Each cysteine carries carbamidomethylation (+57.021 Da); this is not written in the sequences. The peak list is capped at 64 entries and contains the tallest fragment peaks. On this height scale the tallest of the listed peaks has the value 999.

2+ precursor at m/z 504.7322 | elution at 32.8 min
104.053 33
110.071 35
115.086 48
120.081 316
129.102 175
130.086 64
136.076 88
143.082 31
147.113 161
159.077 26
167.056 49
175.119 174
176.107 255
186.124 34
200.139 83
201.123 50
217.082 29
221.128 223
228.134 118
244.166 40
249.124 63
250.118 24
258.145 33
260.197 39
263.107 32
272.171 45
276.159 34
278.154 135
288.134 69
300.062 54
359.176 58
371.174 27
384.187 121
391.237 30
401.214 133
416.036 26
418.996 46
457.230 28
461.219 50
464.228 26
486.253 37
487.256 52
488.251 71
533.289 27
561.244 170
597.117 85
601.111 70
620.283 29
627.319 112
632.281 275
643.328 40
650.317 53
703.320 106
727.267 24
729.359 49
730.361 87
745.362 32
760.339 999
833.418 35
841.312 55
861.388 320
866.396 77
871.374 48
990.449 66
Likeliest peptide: FTGAACPER - 99%
Monoisotopic mass: 1007.4495 Da
Precursor error: +0.4 ppm
Explained intensity: 54%
Bonds covered: 7 of 8
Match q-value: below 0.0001
Neutral mass: 1007.450 Da
Order not fixed by the main ion series: P7-E8
Peak labels: 115.086 is internal-AA-CO, 120.081 is imm F, 143.082 is internal-AA, 159.077 is internal-TG, 175.119 is y1+, 221.128 is a2+, 249.124 is b2+, 278.154 is a3+, 288.134 is b3-H2O+, 359.176 is b4-H2O+, 384.187 is y3-NH3+, 401.214 is y3+, 561.244 is y4+, 632.281 is y5+, 703.320 is y6+, 760.339 is y7+, 861.388 is y8+

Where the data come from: Proteins were cut into peptides with trypsin. Instrument: Orbitrap Fusion Lumos.